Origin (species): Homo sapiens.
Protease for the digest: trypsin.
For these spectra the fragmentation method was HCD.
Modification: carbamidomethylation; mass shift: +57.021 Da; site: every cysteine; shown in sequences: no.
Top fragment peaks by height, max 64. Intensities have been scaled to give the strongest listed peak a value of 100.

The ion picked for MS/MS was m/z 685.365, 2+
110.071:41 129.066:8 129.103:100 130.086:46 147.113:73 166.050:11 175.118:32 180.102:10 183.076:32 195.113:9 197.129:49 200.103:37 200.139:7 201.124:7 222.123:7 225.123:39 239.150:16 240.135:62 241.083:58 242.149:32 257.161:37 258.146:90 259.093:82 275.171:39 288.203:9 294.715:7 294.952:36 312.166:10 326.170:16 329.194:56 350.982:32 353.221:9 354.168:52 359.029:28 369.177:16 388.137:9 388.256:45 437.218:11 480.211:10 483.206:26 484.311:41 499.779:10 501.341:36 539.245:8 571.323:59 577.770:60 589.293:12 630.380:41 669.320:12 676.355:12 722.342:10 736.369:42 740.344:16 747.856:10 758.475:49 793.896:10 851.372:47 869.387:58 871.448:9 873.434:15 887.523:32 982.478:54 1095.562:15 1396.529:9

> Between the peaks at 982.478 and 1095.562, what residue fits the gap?
That is a gap of 113.084, so it matches leucine or isoleucine (L/I) (residue mass 113.084).

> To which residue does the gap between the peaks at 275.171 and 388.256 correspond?
Observed difference: 113.085. Matching residue: leucine or isoleucine (L/I). Residue mass: 113.084.

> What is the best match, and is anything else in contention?
[Gln->pyro-Glu]-QLEEEKEILQK
Match confidence: 99%
Alternative assignments: none

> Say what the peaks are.
y1-H2O (129.103) | y1-NH3 (130.086) | y1 (147.113) | a2 (197.129) | b2 (225.123) | internal EE-H2O (241.083) | internal LQ (242.149) | y2-H2O (257.161) | y2-NH3 (258.146) | internal EE (259.093) | y2 (275.171) | a3 (326.170) | b3 (354.168) | internal EEE (388.137) | y3 (388.256) | b4 (483.206) | y4-NH3 (484.311) | y8-H2O²⁺ (499.779) | y4 (501.341) | y5 (630.380) | p-H2O²⁺ (676.355) | b6-H2O (722.342) | b6 (740.344) | y6 (758.475) | b7-H2O (851.372) | b7 (869.387) | y7 (887.523) | b8 (982.478) | b9 (1095.562)